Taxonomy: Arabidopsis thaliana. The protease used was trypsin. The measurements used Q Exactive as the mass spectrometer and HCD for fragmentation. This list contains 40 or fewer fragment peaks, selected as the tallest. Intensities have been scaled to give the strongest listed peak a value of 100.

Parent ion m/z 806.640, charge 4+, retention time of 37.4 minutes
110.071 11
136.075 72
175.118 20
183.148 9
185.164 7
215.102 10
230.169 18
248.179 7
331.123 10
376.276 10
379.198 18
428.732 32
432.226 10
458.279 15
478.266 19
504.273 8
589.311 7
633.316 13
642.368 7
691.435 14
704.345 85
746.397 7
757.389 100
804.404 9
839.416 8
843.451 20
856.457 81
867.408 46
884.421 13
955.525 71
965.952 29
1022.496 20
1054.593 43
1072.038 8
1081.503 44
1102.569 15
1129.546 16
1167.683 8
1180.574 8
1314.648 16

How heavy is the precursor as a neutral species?
First m/z − 1.00728, then × 4: 3222.531 Da.

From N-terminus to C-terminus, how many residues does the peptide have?
25 residues in total.

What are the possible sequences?
  [TMT6plex]-LDMDYVDVLYC[Carbamidomethyl]HRPDASTPIEETVR (confidence 0.99)

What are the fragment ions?
110.071 = imm(H) | 136.075 = imm(Y) | 175.118 = y1 | 215.102 = VD internal | 230.169 = intact tag | 458.279 = b2 | 504.273 = y4 | 589.311 = b3 | 633.316 = y5 | 704.345 = b4 | 746.397 = y6 | 804.404 = y14^2 | 839.416 = a5 | 843.451 = y7 | 867.408 = b5 | 884.421 = y15^2 | 965.952 = y16^2 | 1022.496 = y17^2 | 1072.038 = y18^2 | 1081.503 = b7 | 1102.569 = y10 | 1129.546 = y19^2 | 1180.574 = b8 | 1314.648 = y12

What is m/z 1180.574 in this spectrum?
m/z 1180.574 = b8; the first 8 residues (LDMDYVDV), charge 1+.